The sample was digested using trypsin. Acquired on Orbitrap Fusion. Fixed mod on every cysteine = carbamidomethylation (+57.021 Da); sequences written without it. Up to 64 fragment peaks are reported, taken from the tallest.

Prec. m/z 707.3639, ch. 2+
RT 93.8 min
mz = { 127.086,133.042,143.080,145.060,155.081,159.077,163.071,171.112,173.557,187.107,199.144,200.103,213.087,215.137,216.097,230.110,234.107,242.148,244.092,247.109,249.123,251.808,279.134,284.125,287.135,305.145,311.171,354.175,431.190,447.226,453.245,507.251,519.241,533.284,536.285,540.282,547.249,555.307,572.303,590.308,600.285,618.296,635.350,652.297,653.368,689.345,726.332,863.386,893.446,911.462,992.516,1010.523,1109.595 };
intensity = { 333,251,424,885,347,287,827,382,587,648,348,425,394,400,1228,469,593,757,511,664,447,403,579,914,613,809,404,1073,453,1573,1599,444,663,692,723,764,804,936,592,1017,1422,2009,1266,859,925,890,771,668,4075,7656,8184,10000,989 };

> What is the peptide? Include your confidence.
GPAGAVTVGNSVVAAGS
Reliability: very likely

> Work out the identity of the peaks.
a(2) at 127.086, internal AA at 143.080, y(2)-H2O at 145.060, b(2) at 155.081, y(2) at 163.071, internal AV at 171.112, internal SV at 187.107, internal VV at 199.144, internal AGA at 200.103, y(3)-H2O at 216.097, y(3) at 234.107, internal VAA at 242.148, y(4)-H2O at 287.135, y(4) at 305.145, b(5) at 354.175, b(6) at 453.245, b(7)-H2O at 536.285, y(7)-H2O at 572.303, y(7) at 590.308, b(8)-H2O at 635.350, b(8) at 653.368, b(11)-H2O at 893.446, b(11) at 911.462, b(12)-H2O at 992.516, b(12) at 1010.523, b(13) at 1109.595

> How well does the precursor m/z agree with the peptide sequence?
The calculated m/z comes out at 707.3703, for an error of -9.0 ppm.

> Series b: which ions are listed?
b2, b5, b6, b8, b11, b12 and b13.